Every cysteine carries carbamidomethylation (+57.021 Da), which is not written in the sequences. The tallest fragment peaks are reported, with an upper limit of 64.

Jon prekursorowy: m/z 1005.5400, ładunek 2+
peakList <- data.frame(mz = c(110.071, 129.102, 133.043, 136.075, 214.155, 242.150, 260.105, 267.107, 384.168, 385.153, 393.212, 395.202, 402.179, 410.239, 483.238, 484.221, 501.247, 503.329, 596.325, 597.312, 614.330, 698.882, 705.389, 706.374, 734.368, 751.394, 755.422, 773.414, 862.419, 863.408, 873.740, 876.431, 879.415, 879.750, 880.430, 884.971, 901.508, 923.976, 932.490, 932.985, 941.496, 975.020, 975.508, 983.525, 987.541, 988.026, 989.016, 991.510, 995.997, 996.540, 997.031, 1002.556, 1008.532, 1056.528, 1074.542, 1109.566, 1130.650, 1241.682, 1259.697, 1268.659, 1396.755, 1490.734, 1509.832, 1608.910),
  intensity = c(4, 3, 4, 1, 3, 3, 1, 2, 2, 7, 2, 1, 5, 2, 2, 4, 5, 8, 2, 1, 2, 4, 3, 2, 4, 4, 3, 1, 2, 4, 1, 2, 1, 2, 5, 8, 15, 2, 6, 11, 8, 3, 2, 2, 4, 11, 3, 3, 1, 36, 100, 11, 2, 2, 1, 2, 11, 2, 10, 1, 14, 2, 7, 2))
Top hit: QLCVLHEKTPVSDRVTK (prob. 99%)
Modified residues: only the fixed ones | Calculated monoisotopic mass: 2009.0728 Da | Mass error: -3.7 ppm | Protein match: Albumin (ALB, P02768) | Location: 483-499 | Taxon: Homo sapiens | Observed mass: 2009.065 Da | Residues the ladder does not order: Q1-L2, P10-V11, S12-D13, R14-T16
What each peak is:
110.071	imm H
129.102	y(1)-H2O
133.043	imm C(cam)
214.155	a(2)
242.150	b(2)
260.105	int. CV
267.107	int. HE
384.168	b(3)-H2O
385.153	b(3)-NH3
395.202	int. HEK
402.179	b(3)
483.238	b(4)-H2O
484.221	b(4)-NH3
501.247	b(4)
503.329	y(4)
596.325	b(5)-H2O
597.312	b(5)-NH3
614.330	b(5)
698.882	y(12)++
705.389	y(6)
734.368	b(6)-NH3
751.394	b(6)
755.422	y(13)++
862.419	b(7)-H2O
863.408	b(7)-NH3
880.430	b(7)
884.971	y(15)++
901.508	y(8)
923.976	b(16)-NH3++
932.490	b(16)++
932.985	b(16)++ M+1
991.510	b(8)-NH3
996.540	prec-H2O++
997.031	prec-NH3++
1002.556	y(9)
1008.532	b(8)
1109.566	b(9)
1130.650	y(10)
1241.682	y(11)-H2O
1259.697	y(11)
1396.755	y(12)
1490.734	b(13)-NH3
1509.832	y(13)
1608.910	y(14)

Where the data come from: The sample derives from Homo sapiens. Experimental condition: material: urine; clinical group: healthy; extract: protein fraction (ultrafiltration retentate, digested); fraction: fraction 7-9; method: LC-MS/MS, Q Exactive. The fragments were produced by HCD.